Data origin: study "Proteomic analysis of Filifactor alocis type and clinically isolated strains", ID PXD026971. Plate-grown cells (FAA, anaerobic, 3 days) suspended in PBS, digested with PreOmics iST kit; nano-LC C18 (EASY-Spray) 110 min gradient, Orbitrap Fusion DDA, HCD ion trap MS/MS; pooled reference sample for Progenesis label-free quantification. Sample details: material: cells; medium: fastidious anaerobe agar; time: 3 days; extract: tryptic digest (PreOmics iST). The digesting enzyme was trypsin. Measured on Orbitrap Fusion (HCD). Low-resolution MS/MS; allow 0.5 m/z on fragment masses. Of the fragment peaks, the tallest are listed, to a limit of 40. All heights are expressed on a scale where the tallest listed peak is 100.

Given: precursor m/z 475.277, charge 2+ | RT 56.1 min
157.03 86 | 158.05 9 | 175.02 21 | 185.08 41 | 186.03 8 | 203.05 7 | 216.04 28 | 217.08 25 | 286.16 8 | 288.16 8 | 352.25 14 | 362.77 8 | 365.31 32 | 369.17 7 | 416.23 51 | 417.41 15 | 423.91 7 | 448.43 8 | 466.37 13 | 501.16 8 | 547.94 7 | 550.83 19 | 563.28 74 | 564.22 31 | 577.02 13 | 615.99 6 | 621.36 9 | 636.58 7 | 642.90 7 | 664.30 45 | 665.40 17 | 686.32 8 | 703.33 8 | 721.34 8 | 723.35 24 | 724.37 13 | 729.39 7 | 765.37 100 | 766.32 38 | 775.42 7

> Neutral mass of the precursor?
The m/z less the proton mass (1.00728), all multiplied by 2, is 948.539 Da.

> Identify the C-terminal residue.
It is arginine (R).

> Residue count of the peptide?
A total of 9 residues.

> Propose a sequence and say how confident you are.
ALTTFGAIR
Conf.: 0.99

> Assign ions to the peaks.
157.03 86 a2 or y1-H2O | 158.05 9 unknown | 175.02 21 y1 | 185.08 41 b2 | 186.03 8 unknown | 203.05 7 unknown | 216.04 28 unknown | 217.08 25 unknown | 286.16 8 b3 | 288.16 8 y2 | 352.25 14 unknown | 362.77 8 unknown | 365.31 32 unknown | 369.17 7 b4-H2O | 416.23 51 y4 | 417.41 15 y4 isotope | 423.91 7 unknown | 448.43 8 unknown | 466.37 13 prec-H2O^2 | 501.16 8 unknown | 547.94 7 unknown | 550.83 19 unknown | 563.28 74 y5 | 564.22 31 y5 isotope | 577.02 13 unknown | 615.99 6 unknown | 621.36 9 unknown | 636.58 7 unknown | 642.90 7 unknown | 664.30 45 y6 | 665.40 17 y6 isotope | 686.32 8 unknown | 703.33 8 unknown | 721.34 8 unknown | 723.35 24 unknown | 724.37 13 unknown | 729.39 7 unknown | 765.37 100 y7 | 766.32 38 y7 isotope | 775.42 7 b8

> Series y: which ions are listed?
y1, y2, y4, y5, y6 and y7.

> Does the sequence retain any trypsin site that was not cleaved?
No missed cleavages.